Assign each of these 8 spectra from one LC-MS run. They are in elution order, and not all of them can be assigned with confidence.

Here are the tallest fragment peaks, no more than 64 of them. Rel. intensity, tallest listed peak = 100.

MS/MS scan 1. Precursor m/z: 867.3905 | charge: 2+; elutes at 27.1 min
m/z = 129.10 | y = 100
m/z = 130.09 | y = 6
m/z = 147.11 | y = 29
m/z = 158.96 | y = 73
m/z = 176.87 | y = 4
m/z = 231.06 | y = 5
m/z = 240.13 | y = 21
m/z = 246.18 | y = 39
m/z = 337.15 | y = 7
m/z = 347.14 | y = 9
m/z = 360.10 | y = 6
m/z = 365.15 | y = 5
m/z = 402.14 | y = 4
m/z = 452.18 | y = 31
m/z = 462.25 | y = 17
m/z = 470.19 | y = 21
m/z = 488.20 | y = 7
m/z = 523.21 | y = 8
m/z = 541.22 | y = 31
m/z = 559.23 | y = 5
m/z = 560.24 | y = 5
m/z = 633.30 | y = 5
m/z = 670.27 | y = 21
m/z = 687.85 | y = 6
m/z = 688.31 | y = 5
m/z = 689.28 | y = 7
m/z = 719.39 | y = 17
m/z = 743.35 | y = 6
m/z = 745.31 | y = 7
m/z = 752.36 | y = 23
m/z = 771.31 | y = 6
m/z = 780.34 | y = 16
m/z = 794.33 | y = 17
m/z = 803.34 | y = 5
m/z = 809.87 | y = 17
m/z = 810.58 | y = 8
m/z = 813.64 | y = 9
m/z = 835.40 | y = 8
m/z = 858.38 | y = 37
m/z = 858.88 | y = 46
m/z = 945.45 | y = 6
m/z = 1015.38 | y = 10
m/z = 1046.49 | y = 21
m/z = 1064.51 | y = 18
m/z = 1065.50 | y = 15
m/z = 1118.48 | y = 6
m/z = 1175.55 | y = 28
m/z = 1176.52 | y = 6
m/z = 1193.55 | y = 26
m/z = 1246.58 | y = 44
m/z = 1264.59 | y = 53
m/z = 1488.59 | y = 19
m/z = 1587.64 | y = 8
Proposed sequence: DDE[Dehydrated]KAETEDKESEVK 0.20; DDEKAE[Dehydrated]TEDKESEVK 0.10; DDEKAETED[Dehydrated]KESEVK 0.10
These differ only in where the modification sits.
Annotated peaks (top candidate): 147.11: y1; 246.18: y2; 462.25: y4; 719.39: y6; 1064.51: y9; 1193.55: y10; 1264.59: y11; 752.36: y13++; 809.87: y14++; 231.06: b2; 470.19: b4; 541.22: b5; 670.27: b6; 771.31: b7; 1015.38: b9; 1488.59: b13; 1587.64: b14; 794.33: b14++; 129.10: y1-H2O; 130.09: y1-NH3; 945.45: y8-H2O; 1046.49: y9-H2O; 1175.55: y10-H2O; 1176.52: y10-NH3; 1246.58: y11-H2O; 687.85: y12-H2O++; 743.35: y13-H2O++; 452.18: b4-H2O; 523.21: b5-H2O; 858.38: precursor-H2O++; 858.88: precursor-NH3++; 240.13: internal E[Dehydrated]K

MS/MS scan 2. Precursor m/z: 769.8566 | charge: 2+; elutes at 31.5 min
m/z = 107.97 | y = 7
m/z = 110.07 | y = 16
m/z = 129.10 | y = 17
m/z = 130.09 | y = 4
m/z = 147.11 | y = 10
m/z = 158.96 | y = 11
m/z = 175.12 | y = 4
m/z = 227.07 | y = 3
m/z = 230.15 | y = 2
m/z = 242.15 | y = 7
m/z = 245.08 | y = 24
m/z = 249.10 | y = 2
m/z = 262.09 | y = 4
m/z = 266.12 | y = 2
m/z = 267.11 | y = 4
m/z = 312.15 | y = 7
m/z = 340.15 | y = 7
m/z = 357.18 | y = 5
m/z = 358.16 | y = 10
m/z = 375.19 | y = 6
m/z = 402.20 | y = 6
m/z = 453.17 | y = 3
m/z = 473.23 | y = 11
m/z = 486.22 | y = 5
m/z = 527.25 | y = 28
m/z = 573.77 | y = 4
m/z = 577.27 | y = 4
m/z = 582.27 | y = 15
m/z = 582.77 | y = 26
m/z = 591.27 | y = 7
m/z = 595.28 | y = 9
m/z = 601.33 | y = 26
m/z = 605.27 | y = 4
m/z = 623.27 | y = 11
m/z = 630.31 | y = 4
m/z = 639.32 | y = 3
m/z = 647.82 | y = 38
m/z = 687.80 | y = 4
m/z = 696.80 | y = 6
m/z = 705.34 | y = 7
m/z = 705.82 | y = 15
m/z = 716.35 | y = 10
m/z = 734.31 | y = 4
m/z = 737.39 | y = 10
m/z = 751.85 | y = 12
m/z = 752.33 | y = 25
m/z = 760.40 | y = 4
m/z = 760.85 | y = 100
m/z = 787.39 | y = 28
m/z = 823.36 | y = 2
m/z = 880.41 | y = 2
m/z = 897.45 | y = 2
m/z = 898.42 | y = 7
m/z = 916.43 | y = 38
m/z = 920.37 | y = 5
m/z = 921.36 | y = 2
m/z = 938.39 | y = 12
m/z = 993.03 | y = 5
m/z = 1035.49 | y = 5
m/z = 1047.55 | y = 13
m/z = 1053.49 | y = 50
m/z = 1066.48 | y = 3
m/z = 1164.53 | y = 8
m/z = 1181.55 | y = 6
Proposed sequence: EDIQHEADKAN[Ammonia-loss]GTK 0.70
Annotated peaks: 147.11: y1; 402.20: y4; 473.23: y5; 601.33: y6; 716.35: y7; 787.39: y8; 916.43: y9; 1053.49: y10; 527.25: y10++; 1181.55: y11; 591.27: y11++; 647.82: y12++; 705.34: y13++; 245.08: b2; 358.16: b3; 486.22: b4; 623.27: b5; 823.36: b7; 938.39: b8; 1066.48: b9; 696.80: b13++; 129.10: y1-H2O; 130.09: y1-NH3; 230.15: y2-H2O; 898.42: y9-H2O; 1035.49: y10-H2O; 1164.53: y11-NH3; 582.27: y11-H2O++; 582.77: y11-NH3++; 227.07: b2-H2O; 340.15: b3-H2O; 605.27: b5-H2O; 734.31: b6-H2O; 920.37: b8-H2O; 921.36: b8-NH3; 687.80: b13-H2O++; 595.28: a5; 760.85: precursor-H2O++; 242.15: internal IQ; 249.10: internal HE-H2O; 266.12: internal QH; 267.11: internal HE; 357.18: internal DIQ; 453.17: internal HEAD; 110.07: imm. H

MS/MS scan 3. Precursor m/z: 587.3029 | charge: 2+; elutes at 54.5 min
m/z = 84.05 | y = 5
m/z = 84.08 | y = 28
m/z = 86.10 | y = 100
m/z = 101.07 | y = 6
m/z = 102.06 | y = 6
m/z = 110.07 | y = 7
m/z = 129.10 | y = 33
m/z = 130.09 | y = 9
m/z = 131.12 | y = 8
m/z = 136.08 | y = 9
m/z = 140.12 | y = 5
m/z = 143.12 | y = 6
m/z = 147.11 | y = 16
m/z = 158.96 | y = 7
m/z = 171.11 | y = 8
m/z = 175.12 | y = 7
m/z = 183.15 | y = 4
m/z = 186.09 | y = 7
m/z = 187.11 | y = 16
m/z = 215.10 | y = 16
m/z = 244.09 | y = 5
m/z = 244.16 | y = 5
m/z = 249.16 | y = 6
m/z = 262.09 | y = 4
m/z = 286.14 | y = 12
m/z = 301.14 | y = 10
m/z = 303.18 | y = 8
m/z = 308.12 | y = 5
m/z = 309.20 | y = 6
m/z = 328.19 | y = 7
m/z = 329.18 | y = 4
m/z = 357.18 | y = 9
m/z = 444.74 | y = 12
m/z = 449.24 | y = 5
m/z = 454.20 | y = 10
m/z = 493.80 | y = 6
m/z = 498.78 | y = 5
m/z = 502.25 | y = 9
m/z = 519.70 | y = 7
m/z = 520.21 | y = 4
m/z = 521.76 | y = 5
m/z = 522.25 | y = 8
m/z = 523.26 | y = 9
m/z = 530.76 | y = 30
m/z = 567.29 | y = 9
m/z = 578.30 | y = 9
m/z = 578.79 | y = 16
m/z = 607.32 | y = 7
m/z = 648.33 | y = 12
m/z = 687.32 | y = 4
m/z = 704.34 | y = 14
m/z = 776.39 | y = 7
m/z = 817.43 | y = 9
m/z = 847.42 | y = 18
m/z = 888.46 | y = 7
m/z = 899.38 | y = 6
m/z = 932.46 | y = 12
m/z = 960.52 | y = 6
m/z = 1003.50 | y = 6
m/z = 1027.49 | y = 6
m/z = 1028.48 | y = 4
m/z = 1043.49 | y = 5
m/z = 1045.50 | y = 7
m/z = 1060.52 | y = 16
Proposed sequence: none found

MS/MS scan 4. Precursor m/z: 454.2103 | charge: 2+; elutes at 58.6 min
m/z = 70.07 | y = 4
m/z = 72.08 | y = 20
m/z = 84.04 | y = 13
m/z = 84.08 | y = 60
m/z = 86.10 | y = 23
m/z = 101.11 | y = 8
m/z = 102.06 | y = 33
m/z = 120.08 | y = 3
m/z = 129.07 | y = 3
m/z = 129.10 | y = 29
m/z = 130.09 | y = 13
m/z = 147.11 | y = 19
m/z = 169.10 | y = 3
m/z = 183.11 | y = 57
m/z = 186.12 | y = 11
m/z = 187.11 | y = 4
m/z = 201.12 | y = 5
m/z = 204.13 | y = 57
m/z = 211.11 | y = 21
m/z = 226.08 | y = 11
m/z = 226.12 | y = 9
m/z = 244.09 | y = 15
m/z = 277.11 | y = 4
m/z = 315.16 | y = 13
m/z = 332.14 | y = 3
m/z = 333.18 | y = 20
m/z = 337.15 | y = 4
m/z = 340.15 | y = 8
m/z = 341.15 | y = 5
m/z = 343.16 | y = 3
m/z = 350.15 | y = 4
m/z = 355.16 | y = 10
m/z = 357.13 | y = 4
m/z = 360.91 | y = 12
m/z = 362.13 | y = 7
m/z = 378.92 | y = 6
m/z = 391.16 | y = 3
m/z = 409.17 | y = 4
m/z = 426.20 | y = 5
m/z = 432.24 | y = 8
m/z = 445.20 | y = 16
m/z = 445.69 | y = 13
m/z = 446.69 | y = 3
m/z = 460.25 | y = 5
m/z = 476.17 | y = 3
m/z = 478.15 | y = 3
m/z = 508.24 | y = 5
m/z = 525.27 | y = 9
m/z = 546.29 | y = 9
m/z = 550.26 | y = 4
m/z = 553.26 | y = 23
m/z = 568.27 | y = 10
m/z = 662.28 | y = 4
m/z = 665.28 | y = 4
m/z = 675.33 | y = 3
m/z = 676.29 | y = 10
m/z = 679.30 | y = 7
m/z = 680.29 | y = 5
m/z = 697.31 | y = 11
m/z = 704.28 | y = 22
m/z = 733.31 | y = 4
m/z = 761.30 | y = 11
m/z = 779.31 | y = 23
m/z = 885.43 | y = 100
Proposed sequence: TETDDVAR at M+1 0.20; EGGMLSEGK 0.10
Different peptides fit this precursor.
Annotated peaks (top candidate): 460.25: y4; 445.20: precursor-NH3++; 72.08: imm. V; 84.04: imm. E-H2O; 102.06: imm. E

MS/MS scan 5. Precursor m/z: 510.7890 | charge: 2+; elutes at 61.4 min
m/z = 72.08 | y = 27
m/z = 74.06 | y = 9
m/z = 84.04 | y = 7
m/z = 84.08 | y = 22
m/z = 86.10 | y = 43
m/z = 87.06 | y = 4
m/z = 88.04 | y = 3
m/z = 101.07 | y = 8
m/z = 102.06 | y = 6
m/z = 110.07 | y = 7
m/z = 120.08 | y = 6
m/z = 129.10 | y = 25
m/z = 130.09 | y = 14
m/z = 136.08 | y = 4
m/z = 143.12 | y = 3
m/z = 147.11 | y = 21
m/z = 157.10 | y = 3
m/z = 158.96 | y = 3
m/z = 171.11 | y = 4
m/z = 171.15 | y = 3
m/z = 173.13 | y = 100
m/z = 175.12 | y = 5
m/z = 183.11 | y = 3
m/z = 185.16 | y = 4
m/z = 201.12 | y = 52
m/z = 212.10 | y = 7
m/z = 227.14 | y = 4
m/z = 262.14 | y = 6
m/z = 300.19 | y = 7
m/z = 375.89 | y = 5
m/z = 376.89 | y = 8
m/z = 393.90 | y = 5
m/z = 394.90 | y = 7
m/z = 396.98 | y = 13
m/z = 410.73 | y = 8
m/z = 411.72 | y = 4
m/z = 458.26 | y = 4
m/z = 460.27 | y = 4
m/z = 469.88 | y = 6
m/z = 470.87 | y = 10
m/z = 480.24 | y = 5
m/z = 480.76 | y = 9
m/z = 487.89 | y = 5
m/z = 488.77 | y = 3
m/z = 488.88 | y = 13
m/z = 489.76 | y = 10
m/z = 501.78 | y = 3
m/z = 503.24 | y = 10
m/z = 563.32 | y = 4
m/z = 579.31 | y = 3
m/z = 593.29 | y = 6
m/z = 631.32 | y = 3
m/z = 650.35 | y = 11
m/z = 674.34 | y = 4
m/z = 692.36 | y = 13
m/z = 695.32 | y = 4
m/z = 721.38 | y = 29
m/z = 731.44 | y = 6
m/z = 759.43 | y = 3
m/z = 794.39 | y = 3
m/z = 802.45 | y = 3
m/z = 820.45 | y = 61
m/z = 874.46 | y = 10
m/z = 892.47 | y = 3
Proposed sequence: no reliable match

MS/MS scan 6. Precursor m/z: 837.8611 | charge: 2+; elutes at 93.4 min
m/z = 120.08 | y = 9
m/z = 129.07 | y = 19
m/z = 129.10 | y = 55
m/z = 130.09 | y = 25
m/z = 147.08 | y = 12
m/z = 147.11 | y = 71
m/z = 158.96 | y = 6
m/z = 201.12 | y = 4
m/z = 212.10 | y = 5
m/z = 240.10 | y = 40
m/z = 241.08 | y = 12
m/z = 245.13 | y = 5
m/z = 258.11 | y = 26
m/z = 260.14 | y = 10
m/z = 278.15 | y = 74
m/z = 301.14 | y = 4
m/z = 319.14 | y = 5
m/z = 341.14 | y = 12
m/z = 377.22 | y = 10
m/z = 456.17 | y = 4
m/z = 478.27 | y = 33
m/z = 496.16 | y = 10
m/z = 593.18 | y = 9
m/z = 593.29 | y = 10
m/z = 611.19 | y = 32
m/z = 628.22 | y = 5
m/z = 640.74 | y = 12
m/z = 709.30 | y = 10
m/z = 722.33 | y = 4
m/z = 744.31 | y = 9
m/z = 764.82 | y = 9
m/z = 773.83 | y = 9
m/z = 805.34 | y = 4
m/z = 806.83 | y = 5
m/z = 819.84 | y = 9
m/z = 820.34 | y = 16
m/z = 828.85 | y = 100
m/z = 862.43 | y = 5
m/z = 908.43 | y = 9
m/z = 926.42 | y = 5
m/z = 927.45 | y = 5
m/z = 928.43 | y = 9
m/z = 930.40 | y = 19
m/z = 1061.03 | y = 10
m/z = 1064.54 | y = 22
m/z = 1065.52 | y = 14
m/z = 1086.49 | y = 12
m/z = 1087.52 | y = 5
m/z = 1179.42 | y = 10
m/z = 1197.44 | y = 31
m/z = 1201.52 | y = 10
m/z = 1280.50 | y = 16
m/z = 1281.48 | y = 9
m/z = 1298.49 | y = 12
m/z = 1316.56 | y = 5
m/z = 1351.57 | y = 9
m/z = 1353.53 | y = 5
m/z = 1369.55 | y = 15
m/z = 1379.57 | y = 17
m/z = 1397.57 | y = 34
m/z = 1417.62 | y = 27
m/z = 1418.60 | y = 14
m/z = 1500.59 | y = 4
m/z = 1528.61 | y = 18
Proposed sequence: EQTDDGVSVEDTVMK with a sodium ion in place of a proton (+21.982 Da) (unlocalised) 0.90
Annotated peaks: 147.11: y1; 278.15: y2; 377.22: y3; 478.27: y4; 593.29: y5; 722.33: y6; 908.43: y8; 1064.54: y10; 1201.52: y11; 1316.56: y12; 1417.62: y13; 709.30: y13++; 258.11: b2; 611.19: b5; 1197.44: b11; 1298.49: b12; 1397.57: b13; 1528.61: b14; 129.10: y1-H2O; 130.09: y1-NH3; 260.14: y2-H2O; 764.82: y14-NH3++; 240.10: b2-H2O; 241.08: b2-NH3; 341.14: b3-H2O; 456.17: b4-H2O; 593.18: b5-H2O; 1179.42: b11-H2O; 1280.50: b12-H2O; 1281.48: b12-NH3; 1379.57: b13-H2O; 828.85: precursor-H2O++; 201.12: internal TV

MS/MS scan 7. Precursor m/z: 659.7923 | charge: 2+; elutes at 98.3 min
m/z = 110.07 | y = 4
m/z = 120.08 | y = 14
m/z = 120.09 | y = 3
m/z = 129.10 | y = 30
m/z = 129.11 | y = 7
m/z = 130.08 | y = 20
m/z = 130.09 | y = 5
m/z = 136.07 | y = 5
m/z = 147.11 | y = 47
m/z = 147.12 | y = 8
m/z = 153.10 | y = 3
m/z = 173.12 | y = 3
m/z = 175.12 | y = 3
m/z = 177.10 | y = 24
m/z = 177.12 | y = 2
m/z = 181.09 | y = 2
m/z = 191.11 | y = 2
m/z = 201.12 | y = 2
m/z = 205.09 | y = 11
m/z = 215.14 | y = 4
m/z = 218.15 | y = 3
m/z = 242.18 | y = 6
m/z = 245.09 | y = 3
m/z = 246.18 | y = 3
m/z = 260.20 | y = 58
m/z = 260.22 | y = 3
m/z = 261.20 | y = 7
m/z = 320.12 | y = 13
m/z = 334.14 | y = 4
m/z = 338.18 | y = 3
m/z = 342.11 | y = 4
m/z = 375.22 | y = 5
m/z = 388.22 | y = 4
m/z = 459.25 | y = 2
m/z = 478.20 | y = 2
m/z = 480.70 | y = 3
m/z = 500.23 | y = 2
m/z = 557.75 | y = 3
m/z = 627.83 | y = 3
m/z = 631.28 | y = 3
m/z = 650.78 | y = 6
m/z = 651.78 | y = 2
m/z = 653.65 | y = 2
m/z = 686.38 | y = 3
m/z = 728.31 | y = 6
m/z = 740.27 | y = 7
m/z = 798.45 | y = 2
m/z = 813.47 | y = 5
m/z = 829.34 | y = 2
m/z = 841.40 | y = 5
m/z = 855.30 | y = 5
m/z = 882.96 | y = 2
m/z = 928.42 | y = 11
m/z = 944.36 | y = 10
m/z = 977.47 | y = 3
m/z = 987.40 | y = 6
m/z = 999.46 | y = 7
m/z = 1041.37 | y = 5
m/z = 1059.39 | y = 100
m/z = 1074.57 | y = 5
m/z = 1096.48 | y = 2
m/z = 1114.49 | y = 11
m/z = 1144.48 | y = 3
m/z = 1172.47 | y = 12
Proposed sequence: GFDASLSEDDIK + a sodium ion in place of a proton (+21.982 Da) (site open) 0.90
Annotated peaks: 260.20: y2; 375.22: y3; 728.31: y6; 841.40: y7; 928.42: y8; 999.46: y9; 500.23: y9++; 1114.49: y10; 557.75: y10++; 631.28: y11++; 205.09: b2; 320.12: b3; 478.20: b5; 829.34: b8; 944.36: b9; 1059.39: b10; 1172.47: b11; 1096.48: y10-H2O; 1041.37: b10-H2O; 1144.48: a11; 650.78: precursor-H2O++; 334.14: internal FDA; 120.08: imm. F

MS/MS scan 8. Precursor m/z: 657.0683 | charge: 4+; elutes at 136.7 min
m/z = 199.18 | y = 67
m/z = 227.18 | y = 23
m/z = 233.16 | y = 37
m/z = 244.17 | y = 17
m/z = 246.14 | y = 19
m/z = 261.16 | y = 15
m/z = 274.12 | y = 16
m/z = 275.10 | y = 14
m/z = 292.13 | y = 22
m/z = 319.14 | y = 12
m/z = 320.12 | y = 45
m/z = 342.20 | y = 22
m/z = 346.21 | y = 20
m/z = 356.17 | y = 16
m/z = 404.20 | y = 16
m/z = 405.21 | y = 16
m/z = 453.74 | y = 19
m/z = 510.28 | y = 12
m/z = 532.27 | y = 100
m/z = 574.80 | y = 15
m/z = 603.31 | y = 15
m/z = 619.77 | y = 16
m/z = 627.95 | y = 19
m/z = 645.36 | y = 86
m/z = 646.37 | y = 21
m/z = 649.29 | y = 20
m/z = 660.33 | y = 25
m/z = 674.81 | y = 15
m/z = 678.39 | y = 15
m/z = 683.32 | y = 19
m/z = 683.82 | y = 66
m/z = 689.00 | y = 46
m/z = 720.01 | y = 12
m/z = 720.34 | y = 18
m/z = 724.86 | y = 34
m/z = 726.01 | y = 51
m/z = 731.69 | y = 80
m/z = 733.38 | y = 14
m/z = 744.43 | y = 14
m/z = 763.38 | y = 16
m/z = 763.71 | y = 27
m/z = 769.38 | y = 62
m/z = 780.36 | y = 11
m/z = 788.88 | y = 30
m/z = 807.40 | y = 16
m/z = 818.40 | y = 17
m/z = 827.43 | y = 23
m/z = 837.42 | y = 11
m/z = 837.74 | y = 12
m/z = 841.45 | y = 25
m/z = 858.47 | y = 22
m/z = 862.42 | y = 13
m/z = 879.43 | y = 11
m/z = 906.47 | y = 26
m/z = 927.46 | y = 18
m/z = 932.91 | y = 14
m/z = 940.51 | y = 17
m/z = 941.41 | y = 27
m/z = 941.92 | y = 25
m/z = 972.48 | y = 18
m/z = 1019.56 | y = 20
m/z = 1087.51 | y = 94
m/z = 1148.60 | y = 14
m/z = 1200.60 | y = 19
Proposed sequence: none found

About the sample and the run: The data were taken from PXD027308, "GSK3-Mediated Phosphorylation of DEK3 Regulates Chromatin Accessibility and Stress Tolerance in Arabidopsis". The sample material stems from Arabidopsis thaliana. The sample: material: seedling nuclei; time: 10 days old; genotype: DEK3 T313D-GFP (phospho-mimic); treatment: GFP immunoprecipitation; extract: anti-GFP pull-down of cross-linked nuclear extract. The digestion used trypsin. Instrument: Q Exactive (fragmentation by HCD).